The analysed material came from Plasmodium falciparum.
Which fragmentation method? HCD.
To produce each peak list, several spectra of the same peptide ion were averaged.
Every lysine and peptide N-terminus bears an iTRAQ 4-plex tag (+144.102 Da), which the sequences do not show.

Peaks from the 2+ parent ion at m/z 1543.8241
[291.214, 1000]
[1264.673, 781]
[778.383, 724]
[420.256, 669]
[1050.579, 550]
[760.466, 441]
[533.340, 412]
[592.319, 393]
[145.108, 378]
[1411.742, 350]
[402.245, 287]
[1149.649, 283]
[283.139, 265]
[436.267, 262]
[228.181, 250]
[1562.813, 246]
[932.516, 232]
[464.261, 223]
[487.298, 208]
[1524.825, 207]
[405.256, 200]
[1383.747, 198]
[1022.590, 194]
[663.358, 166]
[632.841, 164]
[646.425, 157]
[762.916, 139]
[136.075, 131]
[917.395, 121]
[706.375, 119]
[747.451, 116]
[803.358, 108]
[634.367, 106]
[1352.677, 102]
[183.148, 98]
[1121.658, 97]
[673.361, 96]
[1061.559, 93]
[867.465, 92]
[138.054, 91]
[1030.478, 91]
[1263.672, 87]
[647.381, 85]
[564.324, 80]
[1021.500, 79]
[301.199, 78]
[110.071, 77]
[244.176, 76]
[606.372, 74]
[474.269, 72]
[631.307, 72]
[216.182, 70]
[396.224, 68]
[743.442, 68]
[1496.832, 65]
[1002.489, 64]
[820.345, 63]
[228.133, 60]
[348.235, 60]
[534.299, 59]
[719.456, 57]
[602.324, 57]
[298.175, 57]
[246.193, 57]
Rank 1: VGYQADKVDFIPISGFEGDNLIEK (secure)
Elemental formula: C133[13C]9H220N31[15N]3O42 | Theoretical neutral mass: 3085.6337 Da | Matched intensity: 77% | Residues the ladder does not order: P12-I13, S14-F16, G18-D19
Marked peaks:
[291.214, 1000] [y1]
[1264.673, 781] [b9]
[778.383, 724] [b6]
[420.256, 669] [y2]
[1050.579, 550] [b7]
[760.466, 441] [y5]
[533.340, 412] [y3]
[592.319, 393] [b4]
[145.108, 378] [tag ion]
[1411.742, 350] [b10]
[402.245, 287] [y2-H2O]
[1149.649, 283] [b8]
[283.139, 265] [?]
[436.267, 262] [a3]
[228.181, 250] [?]
[1562.813, 246] [y13]
[932.516, 232] [y7]
[464.261, 223] [b3]
[487.298, 208] [DKV internal]
[1524.825, 207] [b11]
[405.256, 200] [?]
[1383.747, 198] [a10]
[1022.590, 194] [a7]
[663.358, 166] [b5]
[632.841, 164] [?]
[646.425, 157] [y4]
[762.916, 139] [?]
[136.075, 131] [imm(Y)]
[917.395, 121] [?]
[706.375, 119] [?]
[747.451, 116] [?]
[803.358, 108] [?]
[634.367, 106] [KVDF internal]
[1352.677, 102] [y11]
[183.148, 98] [?]
[1121.658, 97] [a8]
[673.361, 96] [?]
[1061.559, 93] [y8]
[867.465, 92] [?]
[138.054, 91] [?]
[1030.478, 91] [?]
[1263.672, 87] [?]
[647.381, 85] [?]
[564.324, 80] [a4]
[1021.500, 79] [?]
[301.199, 78] [b2]
[110.071, 77] [?]
[244.176, 76] [b1]
[606.372, 74] [?]
[474.269, 72] [?]
[631.307, 72] [PISGFE internal]
[216.182, 70] [a1]
[396.224, 68] [?]
[743.442, 68] [y5-NH3]
[1496.832, 65] [a11]
[1002.489, 64] [?]
[820.345, 63] [?]
[228.133, 60] [NL internal]
[348.235, 60] [?]
[534.299, 59] [?]
[719.456, 57] [?]
[602.324, 57] [DKVD internal]
[298.175, 57] [PIS internal]
[246.193, 57] [?]